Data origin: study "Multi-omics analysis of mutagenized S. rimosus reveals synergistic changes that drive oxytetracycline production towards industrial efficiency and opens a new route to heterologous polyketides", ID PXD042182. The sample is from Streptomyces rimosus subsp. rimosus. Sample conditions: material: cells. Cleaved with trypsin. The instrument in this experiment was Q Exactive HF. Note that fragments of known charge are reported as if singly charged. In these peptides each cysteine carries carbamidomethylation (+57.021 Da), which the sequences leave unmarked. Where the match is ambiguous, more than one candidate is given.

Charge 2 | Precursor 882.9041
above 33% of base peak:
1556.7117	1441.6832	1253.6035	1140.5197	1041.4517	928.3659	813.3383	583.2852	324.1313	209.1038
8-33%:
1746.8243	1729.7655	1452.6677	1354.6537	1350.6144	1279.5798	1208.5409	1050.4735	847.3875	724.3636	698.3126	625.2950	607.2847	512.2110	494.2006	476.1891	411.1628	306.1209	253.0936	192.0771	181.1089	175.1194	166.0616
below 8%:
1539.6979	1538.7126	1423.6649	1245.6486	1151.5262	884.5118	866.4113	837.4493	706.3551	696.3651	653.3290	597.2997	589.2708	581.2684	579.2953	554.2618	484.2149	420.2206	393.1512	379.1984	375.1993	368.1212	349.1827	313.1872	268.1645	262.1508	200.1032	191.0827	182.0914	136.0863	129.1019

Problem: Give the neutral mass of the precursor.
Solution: Computed: 1763.794 Da. Method: (m/z − 1.00728) × 2.

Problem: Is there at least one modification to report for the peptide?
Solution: No.

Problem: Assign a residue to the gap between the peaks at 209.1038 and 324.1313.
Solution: The spacing of 115.0275 matches aspartate (D), whose residue mass is 115.0269.

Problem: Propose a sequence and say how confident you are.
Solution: AHDSTIVLDDDYASSR (confidence 99%)

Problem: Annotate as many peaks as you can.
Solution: b2 = 209.1038, y10 = 1140.5197, y14 = 1556.7117, y9 = 1041.4517, y13 = 1441.6832, y11 = 1253.6035, b3 = 324.1313, y5 = 583.2852, y8 = 928.3659, y7 = 813.3383, b5-H2O = 494.2006, y12 = 1354.6537, y6 = 698.3126, b6-H2O = 607.2847, b6 = 625.2950, a2 = 181.1089, b5 = 512.2110, b7 = 724.3636, b4 = 411.1628, int HD = 253.0936, y1 = 175.1194, b3-H2O = 306.1209, y15++ = 847.3875, a6 = 597.2997, a7 = 696.3651, b7-H2O = 706.3551, y14-NH3 = 1539.6979, y14-H2O = 1538.7126, y4 = 420.2206, b8 = 837.4493, b4-H2O = 393.1512, y13-H2O = 1423.6649, y3 = 349.1827, a5 = 484.2149, y2 = 262.1508

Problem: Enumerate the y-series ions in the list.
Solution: y1, y2, y3, y4, y5, y6, y7, y8, y9, y10, y11, y12, y13, y14 and y15.

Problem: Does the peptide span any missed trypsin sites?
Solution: Missed cleavages: none.

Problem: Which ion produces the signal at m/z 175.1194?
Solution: The m/z 175.1194 peak is y1, meaning the last residue (R), charge 1+.